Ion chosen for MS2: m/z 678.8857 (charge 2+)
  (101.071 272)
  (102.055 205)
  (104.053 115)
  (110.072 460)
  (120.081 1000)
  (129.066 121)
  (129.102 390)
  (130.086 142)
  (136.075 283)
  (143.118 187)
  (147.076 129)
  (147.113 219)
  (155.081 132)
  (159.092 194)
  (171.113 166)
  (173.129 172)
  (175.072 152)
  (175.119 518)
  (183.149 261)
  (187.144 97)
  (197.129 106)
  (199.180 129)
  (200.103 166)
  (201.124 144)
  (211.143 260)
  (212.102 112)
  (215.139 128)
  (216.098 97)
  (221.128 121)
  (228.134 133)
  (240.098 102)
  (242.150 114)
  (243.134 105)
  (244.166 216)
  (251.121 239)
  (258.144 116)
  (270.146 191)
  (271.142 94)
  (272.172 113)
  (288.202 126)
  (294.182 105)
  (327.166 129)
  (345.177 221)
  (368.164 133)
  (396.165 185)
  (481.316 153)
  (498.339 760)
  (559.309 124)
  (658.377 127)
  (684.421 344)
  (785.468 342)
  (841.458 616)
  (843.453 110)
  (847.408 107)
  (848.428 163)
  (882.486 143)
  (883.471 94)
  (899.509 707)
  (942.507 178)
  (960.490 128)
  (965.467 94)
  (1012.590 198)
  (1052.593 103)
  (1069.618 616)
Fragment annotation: y1 +R 175.119; y2 +I 288.202; y4 +PI 498.339; y5 +W 684.421; y6 +T 785.468; y7 +N 899.509; y8 +L 1012.590; y9 +G 1069.618; b2 +SS 175.072; b4 +IG 345.177; y4-NH3 481.316; y7-NH3 882.486; y9-NH3 1052.593; b3-H2O 270.146; b4-H2O 327.166; a2 147.076; internal SIG 258.144; imm W 159.092
Best match: SSIGLNTWPIIR
ID confidence: 0.99
Other possibilities: none
Modifications: none
Formula: C62H101N17O17
Calculated mass: 1355.7561 Da
Intensity explained: 37%
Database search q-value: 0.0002
Species: Homo sapiens
Measured neutral mass: 1355.757 Da

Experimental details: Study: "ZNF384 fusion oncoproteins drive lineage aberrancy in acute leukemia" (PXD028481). In terms of species, the sample is from Homo sapiens. enzyme=trypsin. MS instrument: Q Exactive | fragmentation: HCD.